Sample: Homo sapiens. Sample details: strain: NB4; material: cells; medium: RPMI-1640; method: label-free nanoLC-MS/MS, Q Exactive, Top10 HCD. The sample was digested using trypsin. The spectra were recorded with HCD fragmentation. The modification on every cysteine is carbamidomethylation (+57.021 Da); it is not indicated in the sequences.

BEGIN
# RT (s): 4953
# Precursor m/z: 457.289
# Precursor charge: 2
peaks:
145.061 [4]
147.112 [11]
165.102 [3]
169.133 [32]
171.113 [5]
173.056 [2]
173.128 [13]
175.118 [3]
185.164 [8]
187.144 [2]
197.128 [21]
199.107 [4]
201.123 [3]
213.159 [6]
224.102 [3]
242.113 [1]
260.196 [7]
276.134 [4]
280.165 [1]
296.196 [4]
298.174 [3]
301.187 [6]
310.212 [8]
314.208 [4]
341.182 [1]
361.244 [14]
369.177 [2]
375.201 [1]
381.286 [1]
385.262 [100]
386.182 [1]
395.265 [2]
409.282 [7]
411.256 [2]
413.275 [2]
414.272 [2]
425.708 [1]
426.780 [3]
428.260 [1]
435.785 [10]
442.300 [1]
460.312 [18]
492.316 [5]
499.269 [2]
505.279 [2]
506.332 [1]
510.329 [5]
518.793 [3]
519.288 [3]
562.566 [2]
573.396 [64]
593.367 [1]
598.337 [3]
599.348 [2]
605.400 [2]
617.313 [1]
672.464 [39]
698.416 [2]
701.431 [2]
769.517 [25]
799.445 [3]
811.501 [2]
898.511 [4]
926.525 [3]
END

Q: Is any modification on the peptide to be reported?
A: Yes, the peptide bears carbamylation on the N-terminus.

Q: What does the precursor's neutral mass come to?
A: The expression (m/z − 1.00728) × 2 evaluates to 912.563 Da.

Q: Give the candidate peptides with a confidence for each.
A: {"(+43.01)-TPVIVTLK": 0.99}

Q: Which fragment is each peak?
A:
145.061	b1
147.112	y1
169.133	int. PV-CO
173.128	int. VT-CO
185.164	int. VI-CO
197.128	int. PV
201.123	int. VT
213.159	int. VI
224.102	b2-H2O
242.113	b2
260.196	y2
296.196	int. IVT-H2O
310.212	int. PVI
314.208	int. IVT
341.182	b3
361.244	y3
385.262	y7++
409.282	int. PVIV
413.275	int. VIVT
442.300	y4-H2O
460.312	y4
510.329	int. PVIVT
573.396	y5
672.464	y6
769.517	y7

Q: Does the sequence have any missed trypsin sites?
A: The peptide contains none.

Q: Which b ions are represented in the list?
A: b1, b2 and b3.